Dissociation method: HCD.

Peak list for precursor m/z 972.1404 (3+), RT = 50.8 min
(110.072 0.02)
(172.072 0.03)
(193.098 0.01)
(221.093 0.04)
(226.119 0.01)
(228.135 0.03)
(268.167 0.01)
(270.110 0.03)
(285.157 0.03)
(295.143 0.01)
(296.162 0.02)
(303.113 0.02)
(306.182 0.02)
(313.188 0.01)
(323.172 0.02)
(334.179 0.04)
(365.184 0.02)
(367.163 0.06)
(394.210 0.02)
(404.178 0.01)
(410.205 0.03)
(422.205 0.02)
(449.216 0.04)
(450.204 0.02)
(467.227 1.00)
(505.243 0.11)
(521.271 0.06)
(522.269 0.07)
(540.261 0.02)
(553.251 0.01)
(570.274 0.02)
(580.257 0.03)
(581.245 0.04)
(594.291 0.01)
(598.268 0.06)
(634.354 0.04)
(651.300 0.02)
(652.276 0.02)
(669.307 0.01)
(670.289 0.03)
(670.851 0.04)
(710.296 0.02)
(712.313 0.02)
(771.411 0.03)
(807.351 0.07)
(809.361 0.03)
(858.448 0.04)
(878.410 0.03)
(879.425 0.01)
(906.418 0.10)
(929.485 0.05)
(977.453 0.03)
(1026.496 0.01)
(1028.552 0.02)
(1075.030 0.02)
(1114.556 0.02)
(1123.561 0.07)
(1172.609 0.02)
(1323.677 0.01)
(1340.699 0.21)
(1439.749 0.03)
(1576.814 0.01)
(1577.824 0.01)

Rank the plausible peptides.
[Gln->pyro-Glu]-QALNGMAPPGDTAMHVPAGSVASHLGTTSR 99%

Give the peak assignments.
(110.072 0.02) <Imm-H>
(172.072 0.03) <int(NG)>
(193.098 0.01) <n/a>
(221.093 0.04) <n/a>
(226.119 0.01) <int(PAG)>
(228.135 0.03) <int(LN)>
(268.167 0.01) <a3>
(270.110 0.03) <int(PGD)>
(285.157 0.03) <int(LNG)>
(295.143 0.01) <n/a>
(296.162 0.02) <b3>
(303.113 0.02) <int(NGM)>
(306.182 0.02) <n/a>
(313.188 0.01) <n/a>
(323.172 0.02) <int(APPG)>
(334.179 0.04) <n/a>
(365.184 0.02) <n/a>
(367.163 0.06) <int(PPGD)>
(394.210 0.02) <n/a>
(404.178 0.01) <n/a>
(410.205 0.03) <b4>
(422.205 0.02) <n/a>
(449.216 0.04) <b5-H2O>
(450.204 0.02) <b5-NH3>
(467.227 1.00) <b5>
(505.243 0.11) <n/a>
(521.271 0.06) <y5>
(522.269 0.07) <n/a>
(540.261 0.02) <n/a>
(553.251 0.01) <n/a>
(570.274 0.02) <a6>
(580.257 0.03) <b6-H2O>
(581.245 0.04) <b6-NH3>
(594.291 0.01) <n/a>
(598.268 0.06) <b6>
(634.354 0.04) <y6>
(651.300 0.02) <b7-H2O>
(652.276 0.02) <b7-NH3>
(669.307 0.01) <b7>
(670.289 0.03) <n/a>
(670.851 0.04) <y14^2+>
(710.296 0.02) <n/a>
(712.313 0.02) <n/a>
(771.411 0.03) <y7>
(807.351 0.07) <n/a>
(809.361 0.03) <n/a>
(858.448 0.04) <y8>
(878.410 0.03) <n/a>
(879.425 0.01) <n/a>
(906.418 0.10) <n/a>
(929.485 0.05) <y9>
(977.453 0.03) <n/a>
(1026.496 0.01) <y21^2+>
(1028.552 0.02) <y10>
(1075.030 0.02) <y22^2+>
(1114.556 0.02) <y23-H2O^2+>
(1123.561 0.07) <y23^2+>
(1172.609 0.02) <y12>
(1323.677 0.01) <y14-NH3>
(1340.699 0.21) <y14>
(1439.749 0.03) <n/a>
(1576.814 0.01) <y16>
(1577.824 0.01) <y16 isotope>

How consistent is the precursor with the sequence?
By calculation the m/z is 972.1360, which means an error of +4.5 ppm.

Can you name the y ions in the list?
y5, y6, y7, y8, y9, y10, y12, y14, y16, y21, y22 and y23.

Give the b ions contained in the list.
b3, b4, b5, b6 and b7.

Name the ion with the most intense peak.
m/z 467.227 is identified as b5, representing the first 5 residues (QALNG), charge 1+.